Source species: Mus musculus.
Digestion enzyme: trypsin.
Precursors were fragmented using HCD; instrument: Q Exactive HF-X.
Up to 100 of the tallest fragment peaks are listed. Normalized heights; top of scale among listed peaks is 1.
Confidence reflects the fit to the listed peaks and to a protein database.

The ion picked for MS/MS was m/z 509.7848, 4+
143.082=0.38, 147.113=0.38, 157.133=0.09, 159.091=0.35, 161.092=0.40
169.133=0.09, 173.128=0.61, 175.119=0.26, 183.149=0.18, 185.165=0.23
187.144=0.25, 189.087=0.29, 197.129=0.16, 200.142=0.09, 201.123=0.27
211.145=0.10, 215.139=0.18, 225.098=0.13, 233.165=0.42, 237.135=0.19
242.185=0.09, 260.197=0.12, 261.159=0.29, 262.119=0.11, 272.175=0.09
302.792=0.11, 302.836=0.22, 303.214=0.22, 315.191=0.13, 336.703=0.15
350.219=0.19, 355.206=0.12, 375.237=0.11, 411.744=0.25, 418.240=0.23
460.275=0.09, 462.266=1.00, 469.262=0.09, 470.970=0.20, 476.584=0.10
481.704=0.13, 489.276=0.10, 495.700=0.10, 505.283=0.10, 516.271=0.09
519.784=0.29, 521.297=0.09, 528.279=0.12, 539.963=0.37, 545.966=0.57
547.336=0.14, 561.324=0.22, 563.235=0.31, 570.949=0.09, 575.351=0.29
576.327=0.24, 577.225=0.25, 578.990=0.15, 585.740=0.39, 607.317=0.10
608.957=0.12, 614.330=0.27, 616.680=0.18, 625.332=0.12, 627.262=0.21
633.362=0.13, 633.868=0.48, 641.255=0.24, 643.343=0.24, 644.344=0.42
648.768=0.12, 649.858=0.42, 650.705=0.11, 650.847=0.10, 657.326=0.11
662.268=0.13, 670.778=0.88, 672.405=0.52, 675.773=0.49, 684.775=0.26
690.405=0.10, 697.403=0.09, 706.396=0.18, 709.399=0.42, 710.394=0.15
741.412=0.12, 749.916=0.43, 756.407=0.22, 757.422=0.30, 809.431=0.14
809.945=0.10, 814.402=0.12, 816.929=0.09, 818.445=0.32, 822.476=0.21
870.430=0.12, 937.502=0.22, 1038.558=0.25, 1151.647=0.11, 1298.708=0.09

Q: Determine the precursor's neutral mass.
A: In daltons, 2035.110, from (m/z − 1.00728) × 4.

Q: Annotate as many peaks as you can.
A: 147.11 y1, 303.21 y2, 418.24 y3, 709.40 y5, 355.21 y5++, 237.14 y5+++, 822.48 y6, 411.74 y6++, 937.50 y7, 469.26 y7++, 1038.56 y8, 519.78 y8++, 1151.65 y9, 576.33 y9++, 1298.71 y10, 649.86 y10++, 706.40 y11++, 749.92 y12++, 818.45 y13++, 545.97 y13+++, 578.99 y14+++, 616.68 y15+++, 189.09 b2, 625.33 b6, 809.95 b14++, 697.40 y11-H2O++, 809.43 y13-H2O++, 607.32 b6-H2O, 161.09 a2, 505.28 precursor-H2O++++, 350.22 int(LVH)

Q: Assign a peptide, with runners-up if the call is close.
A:
- STLVHSLFLTDLYKDRK	99%

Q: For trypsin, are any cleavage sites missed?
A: 2, on the C-terminal side of K14 and R16.

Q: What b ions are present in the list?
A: b2, b6 and b14.